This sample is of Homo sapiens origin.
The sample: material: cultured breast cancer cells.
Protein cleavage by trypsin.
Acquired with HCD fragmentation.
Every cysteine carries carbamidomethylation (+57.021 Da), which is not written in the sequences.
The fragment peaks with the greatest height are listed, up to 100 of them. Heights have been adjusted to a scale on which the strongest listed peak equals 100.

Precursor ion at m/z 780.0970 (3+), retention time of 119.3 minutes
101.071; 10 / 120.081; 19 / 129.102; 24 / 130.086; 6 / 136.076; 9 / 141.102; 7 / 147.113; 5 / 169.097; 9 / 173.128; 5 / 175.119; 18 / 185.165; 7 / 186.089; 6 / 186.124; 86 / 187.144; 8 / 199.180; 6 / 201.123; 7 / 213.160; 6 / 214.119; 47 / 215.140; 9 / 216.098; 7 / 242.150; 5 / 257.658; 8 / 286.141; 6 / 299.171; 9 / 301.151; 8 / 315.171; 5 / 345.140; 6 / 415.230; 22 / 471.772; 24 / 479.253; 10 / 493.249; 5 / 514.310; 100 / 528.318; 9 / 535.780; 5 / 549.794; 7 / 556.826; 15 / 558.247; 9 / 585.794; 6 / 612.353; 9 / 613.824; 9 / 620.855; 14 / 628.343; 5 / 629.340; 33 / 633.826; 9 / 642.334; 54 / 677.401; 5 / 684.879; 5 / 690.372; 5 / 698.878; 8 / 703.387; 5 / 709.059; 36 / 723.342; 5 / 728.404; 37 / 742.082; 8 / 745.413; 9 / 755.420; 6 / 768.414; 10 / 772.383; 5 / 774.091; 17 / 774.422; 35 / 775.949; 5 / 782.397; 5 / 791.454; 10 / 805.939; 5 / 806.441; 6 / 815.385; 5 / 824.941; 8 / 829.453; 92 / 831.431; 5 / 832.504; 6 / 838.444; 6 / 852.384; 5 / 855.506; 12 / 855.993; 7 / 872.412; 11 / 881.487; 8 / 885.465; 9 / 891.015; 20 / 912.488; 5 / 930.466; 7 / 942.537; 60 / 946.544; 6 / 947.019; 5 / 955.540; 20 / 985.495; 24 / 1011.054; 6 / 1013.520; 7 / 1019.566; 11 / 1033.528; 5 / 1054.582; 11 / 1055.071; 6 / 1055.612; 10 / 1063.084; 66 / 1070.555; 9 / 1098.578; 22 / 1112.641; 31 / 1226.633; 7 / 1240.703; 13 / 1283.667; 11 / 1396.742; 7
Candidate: NVSQEAKDLIQGLLTVDPNKR
Estimated probability: 0.99
Alternative assignments: nothing close
Precursor mass error: +1.7 ppm; Matched intensity: 80%; Backbone bonds with an ion: 18 of 20; Species: Homo sapiens; Order not fixed by the main ion series: P18-K20
Annotation:
y1: 175.12
y4: 514.31
y4(2+): 257.66
y5: 629.34
y5(2+): 315.17
y6: 728.40
y7: 829.45
y7(2+): 415.23
y8: 942.54
y8(2+): 471.77
y9: 1055.61
y9(2+): 528.32
y10: 1112.64
y10(2+): 556.83
y11: 1240.70
y11(2+): 620.86
y12(2+): 677.40
y14(2+): 791.45
y15(2+): 855.51
y16(2+): 891.02
y17(2+): 955.54
y18(2+): 1019.57
y19(2+): 1063.08
y19(3+): 709.06
y20(3+): 742.08
b2: 214.12
b3: 301.15
b5: 558.25
b8: 872.41
b9: 985.50
b9(2+): 493.25
b10: 1098.58
b10(2+): 549.79
b11: 1226.63
b11(2+): 613.82
b12: 1283.67
b12(2+): 642.33
b13: 1396.74
b13(2+): 698.88
b14(2+): 755.42
b15(2+): 805.94
y17-H2O(2+): 946.54
y17-NH3(2+): 947.02
y18-NH3(2+): 1011.05
y19-NH3(2+): 1054.58
b12-NH3(2+): 633.83
a2: 186.12
precursor-H2O(3+): 774.09
precursor-NH3(3+): 774.42
int(TV-CO): 173.13
int(QG): 186.09
int(LT-CO): 187.14
int(TV): 201.12
int(LT): 215.14
int(SQ): 216.10
int(IQ): 242.15
int(IQG): 299.17
int(SQE): 345.14
imm Q: 101.07
b15(2+) isotope: 806.44